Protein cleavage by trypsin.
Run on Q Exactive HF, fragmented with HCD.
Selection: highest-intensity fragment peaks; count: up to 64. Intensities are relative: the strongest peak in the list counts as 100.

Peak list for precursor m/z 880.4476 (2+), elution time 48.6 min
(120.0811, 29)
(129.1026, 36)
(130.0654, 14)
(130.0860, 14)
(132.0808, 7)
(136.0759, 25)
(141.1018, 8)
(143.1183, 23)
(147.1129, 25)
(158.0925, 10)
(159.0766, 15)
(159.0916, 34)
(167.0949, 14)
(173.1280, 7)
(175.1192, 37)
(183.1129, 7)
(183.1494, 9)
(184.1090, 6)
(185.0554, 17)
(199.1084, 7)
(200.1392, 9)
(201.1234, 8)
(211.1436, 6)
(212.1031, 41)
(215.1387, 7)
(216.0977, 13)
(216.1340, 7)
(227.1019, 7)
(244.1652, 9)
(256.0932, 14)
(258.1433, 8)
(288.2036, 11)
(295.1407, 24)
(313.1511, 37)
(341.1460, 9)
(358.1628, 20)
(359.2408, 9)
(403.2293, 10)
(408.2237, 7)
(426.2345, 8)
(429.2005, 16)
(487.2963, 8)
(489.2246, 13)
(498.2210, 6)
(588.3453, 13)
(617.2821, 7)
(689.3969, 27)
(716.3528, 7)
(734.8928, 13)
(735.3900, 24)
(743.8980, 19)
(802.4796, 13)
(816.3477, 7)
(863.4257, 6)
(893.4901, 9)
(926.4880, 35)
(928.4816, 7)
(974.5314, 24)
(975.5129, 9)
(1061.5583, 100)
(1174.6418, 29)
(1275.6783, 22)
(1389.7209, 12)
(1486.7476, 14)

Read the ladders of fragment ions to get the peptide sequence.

Precursor: m/z 880.4476; charge: 2+; neutral mass: 1758.881 Da.

y ions in order from the C-terminus, measured from water plus a proton (19.018):
y1 175.1192: +156.1014 = R
y2 288.2036: +113.0844 = L/I
y3 359.2408: +71.0372 = A
y4 487.2963: +128.0555 = Q
y5 588.3453: +101.0490 = T
y6 689.3969: +101.0516 = T
y7 802.4796: +113.0827 = L/I
y8 974.5314: +172.0518 = D(+57.02)
y9 1061.5583: +87.0269 = S
y10 1174.6418: +113.0835 = L/I
y11 1275.6783: +101.0365 = T
y12 1389.7209: +114.0426 = N
MH+ exceeds the last y ion by 370.17, corresponding to an unassigned stretch

Reading, N- to C-terminus: <370.17>NTLSD[Carbamidomethyl]LTTQALR (unresolved stretches are given as masses). I and L are not distinguished.

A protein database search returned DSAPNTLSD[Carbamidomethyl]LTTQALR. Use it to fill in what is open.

DSAP weighs 370.149, for the gap of 370.17.
Total: 1758.875 Da calculated, 1758.881 Da from the precursor.

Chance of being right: 90%
Assignments: 1061.5583: y9; 313.1511: int. PNT; 175.1192: y1; 1174.6418: y10; 689.3969: y6; 974.5314: y8; 295.1407: int. PNT-H2O; 735.3900: y13-NH3^2; 1275.6783: y11; 743.8980: y13^2; 185.0554: b2-H2O; 256.0932: b3-H2O; 588.3453: y5; 734.8928: y13-H2O^2; 802.4796: y7; 1389.7209: y12; 288.2036: y2; 158.0925: y1-NH3; 359.2408: y3; 426.2345: int. PNTL; 487.2963: y4